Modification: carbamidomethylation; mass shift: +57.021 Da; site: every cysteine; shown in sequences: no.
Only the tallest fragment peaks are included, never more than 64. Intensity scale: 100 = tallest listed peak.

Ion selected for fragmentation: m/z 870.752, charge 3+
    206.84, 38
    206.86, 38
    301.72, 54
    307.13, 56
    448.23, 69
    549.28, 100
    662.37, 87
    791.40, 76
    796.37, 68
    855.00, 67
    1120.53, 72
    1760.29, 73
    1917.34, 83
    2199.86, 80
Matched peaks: 448.23 (y3), 549.28 (y4), 662.37 (y5), 791.40 (y6), 1120.53 (y9), 796.37 (y14++)
Candidates, best first:
- LYAATAVIESPGGEMEEAELTSWR 90%
Modified residues: none
Theoretical neutral mass: 2609.2319 Da
Share of listed intensity explained: 49%
Cleavages seen: 6 of 23
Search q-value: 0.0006
Order not shown by the fragments: L1-S10, P11-M15, E16-A18, S22-R24

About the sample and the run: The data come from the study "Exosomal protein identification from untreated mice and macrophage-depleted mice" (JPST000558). The biological material was derived from Mus musculus. Sample details: material: plasma-derived exosomes; treatment: untreated. Cleavage enzyme: trypsin. Acquired on Q Exactive.